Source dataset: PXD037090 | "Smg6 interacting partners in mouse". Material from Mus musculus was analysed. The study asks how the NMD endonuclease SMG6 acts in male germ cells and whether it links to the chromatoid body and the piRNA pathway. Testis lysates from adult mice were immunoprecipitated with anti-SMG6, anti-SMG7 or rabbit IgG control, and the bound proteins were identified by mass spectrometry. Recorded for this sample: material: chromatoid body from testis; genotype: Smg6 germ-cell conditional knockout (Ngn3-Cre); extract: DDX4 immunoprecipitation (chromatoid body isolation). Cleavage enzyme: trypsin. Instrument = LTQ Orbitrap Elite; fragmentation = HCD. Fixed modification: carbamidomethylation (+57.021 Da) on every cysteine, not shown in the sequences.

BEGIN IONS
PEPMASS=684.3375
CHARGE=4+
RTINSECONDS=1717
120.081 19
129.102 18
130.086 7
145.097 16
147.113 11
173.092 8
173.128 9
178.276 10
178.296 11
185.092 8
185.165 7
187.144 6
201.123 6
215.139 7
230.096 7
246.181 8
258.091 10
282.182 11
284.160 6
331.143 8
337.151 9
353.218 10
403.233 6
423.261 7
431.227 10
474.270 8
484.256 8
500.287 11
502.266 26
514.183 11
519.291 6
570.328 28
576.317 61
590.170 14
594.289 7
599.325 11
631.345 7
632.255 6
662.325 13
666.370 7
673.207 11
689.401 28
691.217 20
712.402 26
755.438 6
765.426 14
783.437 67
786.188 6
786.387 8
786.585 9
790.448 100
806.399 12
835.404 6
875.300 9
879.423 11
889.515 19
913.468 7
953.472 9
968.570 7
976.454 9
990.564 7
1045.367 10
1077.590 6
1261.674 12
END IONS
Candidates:
#1 APSVFPLAPCCGDTPSSTVTLGCLVK: 99%
Molecular formula: C118H192N30O38S3; Matched intensity: 68%; Cleavages seen: 14 of 25; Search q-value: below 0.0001; Residues the ladder does not order: A1-F5, P9-T14, P15-S16, C23-L24
Peak labels: 147.113 (y1); 246.181 (y2); 519.291 (y4); 576.317 (y5); 689.401 (y6); 790.448 (y7); 889.515 (y8); 990.564 (y9); 1077.590 (y10); 1261.674 (y12); 631.345 (y12^2); 976.454 (y18^2); 502.266 (b5); 599.325 (b6); 712.402 (b7); 783.437 (b8); 129.102 (y1-H2O); 130.086 (y1-NH3); 484.256 (b5-H2O); 765.426 (b8-H2O); 474.270 (a5); 173.128 (internal TV-CO); 185.092 (internal PS); 187.144 (internal TL-CO); 201.123 (internal TV); 215.139 (internal TL); 230.096 (internal PC-CO); 258.091 (internal PC); 282.182 (internal PLA); 284.160 (internal PSV); 331.143 (internal LGC); 431.227 (internal PSVF); 590.170 (internal PCCGD); 691.217 (internal PCCGDT); 120.081 (immonium F)